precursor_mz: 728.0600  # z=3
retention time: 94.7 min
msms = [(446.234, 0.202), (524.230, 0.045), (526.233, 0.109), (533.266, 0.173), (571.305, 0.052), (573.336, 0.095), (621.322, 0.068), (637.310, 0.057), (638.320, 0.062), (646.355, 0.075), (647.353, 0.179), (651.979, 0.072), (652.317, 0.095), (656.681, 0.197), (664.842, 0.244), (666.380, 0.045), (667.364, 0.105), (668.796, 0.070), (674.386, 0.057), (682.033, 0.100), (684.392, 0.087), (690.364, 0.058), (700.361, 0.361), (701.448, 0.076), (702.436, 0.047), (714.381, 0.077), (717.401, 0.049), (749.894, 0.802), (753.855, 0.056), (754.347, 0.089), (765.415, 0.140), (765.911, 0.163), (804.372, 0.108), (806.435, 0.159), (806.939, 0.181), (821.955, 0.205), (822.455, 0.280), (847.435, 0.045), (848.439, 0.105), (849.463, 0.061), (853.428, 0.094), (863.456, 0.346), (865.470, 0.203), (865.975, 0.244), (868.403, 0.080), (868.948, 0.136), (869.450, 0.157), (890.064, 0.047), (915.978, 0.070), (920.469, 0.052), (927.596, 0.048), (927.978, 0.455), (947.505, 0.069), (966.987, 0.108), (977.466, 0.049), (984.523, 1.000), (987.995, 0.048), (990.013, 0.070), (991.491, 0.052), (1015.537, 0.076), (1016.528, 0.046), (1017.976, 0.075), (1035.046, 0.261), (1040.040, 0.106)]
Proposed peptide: ITIENIVASTSLAEHLDLSR
Match confidence: 0.99
Modified residues: none | Calculated mass: 2181.1641 Da | Precursor mass error: -2.7 ppm | Matched intensity: 50% | Bonds covered: 10 of 19 | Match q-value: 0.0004 | Neutral mass: 2181.158 Da
Peaks accounted for: 869.450 y7 | 621.322 y11^2 | 664.842 y12^2 +S | 700.361 y13^2 +A | 749.894 y14^2 +V | 806.435 y15^2 +I | 863.456 y16^2 +N | 927.978 y17^2 +E | 984.523 y18^2 +I | 656.681 y18^3 | 1035.046 y19^2 +T | 690.364 y19^3 | 571.305 b5 | 684.392 b6 +I | 666.380 b6-H2O | 667.364 b6-NH3 | 806.939 y15^2 13C

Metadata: The proteins underwent trypsin digestion. Note that the data were acquired on LTQ Orbitrap Velos with CID fragmentation.